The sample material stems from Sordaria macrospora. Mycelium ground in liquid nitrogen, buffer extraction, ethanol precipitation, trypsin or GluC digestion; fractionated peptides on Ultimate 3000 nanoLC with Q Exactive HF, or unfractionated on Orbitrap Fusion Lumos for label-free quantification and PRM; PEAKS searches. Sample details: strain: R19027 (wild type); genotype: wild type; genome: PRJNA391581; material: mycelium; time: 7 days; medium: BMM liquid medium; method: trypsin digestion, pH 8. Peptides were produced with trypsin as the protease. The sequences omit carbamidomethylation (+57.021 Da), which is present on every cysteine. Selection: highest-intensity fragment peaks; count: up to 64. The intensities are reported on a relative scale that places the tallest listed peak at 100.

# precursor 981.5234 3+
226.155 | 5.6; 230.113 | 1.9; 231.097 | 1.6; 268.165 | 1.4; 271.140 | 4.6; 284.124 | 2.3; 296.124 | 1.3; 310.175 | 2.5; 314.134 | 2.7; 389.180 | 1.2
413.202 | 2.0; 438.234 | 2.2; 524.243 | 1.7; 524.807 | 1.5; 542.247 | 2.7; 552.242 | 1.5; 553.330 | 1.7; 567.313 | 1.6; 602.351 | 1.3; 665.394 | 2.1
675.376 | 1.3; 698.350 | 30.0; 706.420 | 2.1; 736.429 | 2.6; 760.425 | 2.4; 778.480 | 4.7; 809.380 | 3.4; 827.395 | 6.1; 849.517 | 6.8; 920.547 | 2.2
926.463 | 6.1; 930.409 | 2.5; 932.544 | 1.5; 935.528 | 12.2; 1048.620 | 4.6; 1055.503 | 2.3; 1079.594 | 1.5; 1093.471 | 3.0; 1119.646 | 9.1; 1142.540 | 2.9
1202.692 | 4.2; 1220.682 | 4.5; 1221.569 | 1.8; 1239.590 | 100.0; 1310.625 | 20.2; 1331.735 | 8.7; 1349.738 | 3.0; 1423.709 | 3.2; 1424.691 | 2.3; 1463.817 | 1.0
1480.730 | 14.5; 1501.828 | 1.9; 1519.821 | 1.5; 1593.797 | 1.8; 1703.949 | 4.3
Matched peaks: 226.16 [int. PK]; 230.11 [int. TQ]; 231.10 [int. TE]; 271.14 [b3+]; 296.12 [int. PSE-H2O]; 310.18 [y2+]; 314.13 [int. PSE]; 389.18 [int. PYGA]; 413.20 [int. PSEV]; 438.23 [y4+]; 524.81 [b10++]; 542.25 [int. PSEVE]; 552.24 [int. PYGAY]; 553.33 [int. PITQI]; 602.35 [b12-NH3++]; 665.39 [int. PKPITQ]; 675.38 [b13++]; 698.35 [y6+]; 706.42 [b7+]; 760.43 [b15++]; 809.38 [y7-H2O+]; 827.40 [y7+]; 926.46 [y8+]; 935.53 [b9+]; 1048.62 [b10+]; 1055.50 [y9+]; 1119.65 [b11+]; 1142.54 [y10+]; 1202.69 [b12-H2O+]; 1220.68 [b12+]; 1221.57 [y11-H2O+]; 1239.59 [y11+]; 1310.63 [y12+]; 1331.74 [b13-H2O+]; 1349.74 [b13+]; 1423.71 [y13+]; 1480.73 [y14+]; 1501.83 [b15-H2O+]; 1519.82 [b15+]; 1593.80 [y15+]; 1703.95 [b17+]
Hits: {"AQAPKPITQIATEIGLAPSEVEPYGAYK": "firm"}
Mods: none; Elemental formula: C134H212N32O42; Calculated monoisotopic mass: 2941.5437 Da; Precursor error: +1.6 ppm; Share of listed intensity explained: 89%; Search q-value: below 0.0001; Protein match: C-1-tetrahydrofolate synthase, cytoplasmic (SMACR_06300, A0A8S9A023); Position in protein: 528-555; Observed mass: 2941.548 Da; Stretches of unproven order: A1-A3, P4-I7, T8-Q9, P23-Y24, G25-A26, Y27-K28